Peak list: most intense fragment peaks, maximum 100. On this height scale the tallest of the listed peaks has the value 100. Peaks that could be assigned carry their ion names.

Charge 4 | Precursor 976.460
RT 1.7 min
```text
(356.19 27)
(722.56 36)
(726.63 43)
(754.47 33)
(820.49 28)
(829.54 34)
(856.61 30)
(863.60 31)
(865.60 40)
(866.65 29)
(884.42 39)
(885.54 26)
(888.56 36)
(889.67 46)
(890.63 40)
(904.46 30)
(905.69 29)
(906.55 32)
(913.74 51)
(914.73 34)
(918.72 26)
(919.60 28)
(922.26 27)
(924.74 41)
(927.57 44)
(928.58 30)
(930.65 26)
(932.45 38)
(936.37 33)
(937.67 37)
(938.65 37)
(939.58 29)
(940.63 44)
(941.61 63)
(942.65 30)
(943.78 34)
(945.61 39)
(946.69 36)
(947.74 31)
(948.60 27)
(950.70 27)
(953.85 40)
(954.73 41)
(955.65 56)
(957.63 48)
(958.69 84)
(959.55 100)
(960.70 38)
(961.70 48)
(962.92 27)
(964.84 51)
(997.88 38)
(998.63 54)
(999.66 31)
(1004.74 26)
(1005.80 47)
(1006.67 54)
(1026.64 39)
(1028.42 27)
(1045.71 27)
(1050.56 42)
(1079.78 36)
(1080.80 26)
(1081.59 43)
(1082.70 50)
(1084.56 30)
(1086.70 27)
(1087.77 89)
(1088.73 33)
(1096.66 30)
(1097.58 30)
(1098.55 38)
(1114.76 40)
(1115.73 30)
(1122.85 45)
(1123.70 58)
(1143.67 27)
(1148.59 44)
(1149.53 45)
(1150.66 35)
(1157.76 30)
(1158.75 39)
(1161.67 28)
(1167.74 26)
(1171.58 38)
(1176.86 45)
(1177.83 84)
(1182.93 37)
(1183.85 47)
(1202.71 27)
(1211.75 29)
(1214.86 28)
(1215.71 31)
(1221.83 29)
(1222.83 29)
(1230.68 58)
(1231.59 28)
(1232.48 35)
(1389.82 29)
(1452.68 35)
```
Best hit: unidentified

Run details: The digestion used trypsin. Recorded on LTQ Orbitrap Velos. Low-resolution MS/MS; allow 0.5 m/z on fragment masses.